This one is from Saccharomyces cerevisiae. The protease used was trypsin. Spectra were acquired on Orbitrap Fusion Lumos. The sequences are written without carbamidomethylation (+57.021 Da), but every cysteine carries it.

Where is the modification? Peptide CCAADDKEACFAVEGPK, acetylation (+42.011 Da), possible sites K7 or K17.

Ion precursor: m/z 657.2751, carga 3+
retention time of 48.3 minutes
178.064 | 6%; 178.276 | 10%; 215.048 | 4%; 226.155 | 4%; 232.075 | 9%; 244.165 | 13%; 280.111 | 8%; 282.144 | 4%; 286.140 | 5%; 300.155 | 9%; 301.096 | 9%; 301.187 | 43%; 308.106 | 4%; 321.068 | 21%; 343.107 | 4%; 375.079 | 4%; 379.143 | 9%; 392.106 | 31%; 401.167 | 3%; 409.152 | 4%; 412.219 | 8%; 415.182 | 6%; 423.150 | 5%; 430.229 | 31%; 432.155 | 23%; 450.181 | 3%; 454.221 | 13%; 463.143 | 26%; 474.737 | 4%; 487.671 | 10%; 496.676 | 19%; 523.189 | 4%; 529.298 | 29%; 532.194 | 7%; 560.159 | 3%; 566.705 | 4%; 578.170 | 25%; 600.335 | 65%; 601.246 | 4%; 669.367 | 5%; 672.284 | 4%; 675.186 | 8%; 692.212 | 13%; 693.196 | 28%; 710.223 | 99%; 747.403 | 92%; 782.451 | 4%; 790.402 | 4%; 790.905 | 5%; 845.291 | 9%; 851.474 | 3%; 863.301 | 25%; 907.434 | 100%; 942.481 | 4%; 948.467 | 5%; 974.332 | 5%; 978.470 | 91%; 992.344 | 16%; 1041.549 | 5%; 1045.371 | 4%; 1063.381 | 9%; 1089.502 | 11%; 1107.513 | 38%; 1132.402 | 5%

Modification at K7 explains y7 at 747.403, y8 at 907.434 and y9 at 978.470; modification at K17 does not. CCAADDK[Acetyl]EACFAVEGPK, with K7 as the site.

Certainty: very likely
Fragment assignments:
y2-18 226.155
internal-CA 232.075
y2 244.165
internal-CF-28 280.111
internal-K[Acetyl]E-18 282.144
internal-DK[Acetyl] 286.140
internal-K[Acetyl]E 300.155
y3 301.187
internal-CF 308.106
b2 321.068
internal-ACF 379.143
b3 392.106
internal-DDK[Acetyl] 401.167
y4-18 412.219
internal-DK[Acetyl]E 415.182
b7-18^2 423.150
y4 430.229
b7^2 432.155
internal-ACFA 450.181
y8^2 454.221
b4 463.143
b8-18^2 487.671
b8^2 496.676
b9-18^2 523.189
y5 529.298
b9^2 532.194
b5-18 560.159
b5 578.170
y6 600.335
b6-18 675.186
b6 693.196
y7 747.403
b7-18 845.291
b7 863.301
y8 907.434
b8-18 974.332
y9 978.470
b8 992.344
b9-18 1045.371
b9 1063.381
y10-18 1089.502
y10 1107.513